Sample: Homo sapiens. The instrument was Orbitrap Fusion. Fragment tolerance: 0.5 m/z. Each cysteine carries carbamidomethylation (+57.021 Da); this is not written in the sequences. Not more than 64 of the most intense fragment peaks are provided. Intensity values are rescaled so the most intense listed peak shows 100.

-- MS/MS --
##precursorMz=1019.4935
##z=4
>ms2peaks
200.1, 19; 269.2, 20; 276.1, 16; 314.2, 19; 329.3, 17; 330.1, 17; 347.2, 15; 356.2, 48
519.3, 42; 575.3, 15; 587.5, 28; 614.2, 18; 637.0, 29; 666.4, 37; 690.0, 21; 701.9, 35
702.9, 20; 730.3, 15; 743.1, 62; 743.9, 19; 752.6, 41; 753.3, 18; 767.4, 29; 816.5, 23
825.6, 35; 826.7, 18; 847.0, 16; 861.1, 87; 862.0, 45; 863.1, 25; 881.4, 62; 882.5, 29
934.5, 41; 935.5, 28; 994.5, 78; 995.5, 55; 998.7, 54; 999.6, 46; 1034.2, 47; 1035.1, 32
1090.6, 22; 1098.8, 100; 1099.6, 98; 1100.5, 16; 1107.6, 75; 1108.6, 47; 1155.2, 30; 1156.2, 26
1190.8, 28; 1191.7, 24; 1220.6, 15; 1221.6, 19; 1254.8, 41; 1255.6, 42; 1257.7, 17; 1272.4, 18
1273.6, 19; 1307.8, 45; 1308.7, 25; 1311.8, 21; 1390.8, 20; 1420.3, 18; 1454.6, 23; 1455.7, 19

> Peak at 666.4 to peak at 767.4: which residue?
Gap of 101.0 observed, consistent with residue mass 101.0 for threonine (T).

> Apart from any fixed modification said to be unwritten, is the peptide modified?
Yes, specifically oxidation on M24 and a heavy SILAC label on K35.

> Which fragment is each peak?
269.2 -> y2 +NK[Label:13C(6)15N(2)], 519.3 -> y4 +YS, 666.4 -> y5 +F, 767.4 -> y6 +T, 881.4 -> y7 +N, 994.5 -> y8 +I, 1107.6 -> y9 +I, 1220.6 -> y10 +L, 1307.8 -> y11 +S, 1454.6 -> y12 +M[Oxidation], 587.5 -> b10(2+), 1272.4 -> b11 +V, 637.0 -> b11(2+), 825.6 -> b14(2+) +ETF, 861.1 -> b15(2+) +A, 934.5 -> b16(2+) +F, 998.7 -> b17(2+) +Q, 1034.2 -> b18(2+) +A, 690.0 -> b18(3+), 1098.8 -> b19(2+) +E, 1155.2 -> b20(2+) +I, 1190.8 -> b21(2+) +A, 1254.8 -> b22(2+) +Q, 1090.6 -> y9-NH3, 356.2 -> b3 or y3, 882.5 -> y7 isotope, 995.5 -> y8 isotope, 1108.6 -> y9 isotope, 1308.7 -> y11 isotope, 1455.7 -> y12 isotope

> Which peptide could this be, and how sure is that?
PEEVHHGEEEVETFAFQAEIAQLM[Oxidation]SLIINTFYSNK[Label:13C(6)15N(2)]
Confidence: 99%
Other possibilities: none found

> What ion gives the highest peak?
The signal at m/z 1098.8 corresponds to b19(2+), namely the first 19 residues (PEEVHHGEEEVETFAFQAE), charge 2+.

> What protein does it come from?
Heat shock protein HSP 90-beta (HSP90AB1, P08238), residues 2 to 36.

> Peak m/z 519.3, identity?
The peak at m/z 519.3 is the ion y4, which here means the last 4 residues (YSNK), charge 1+.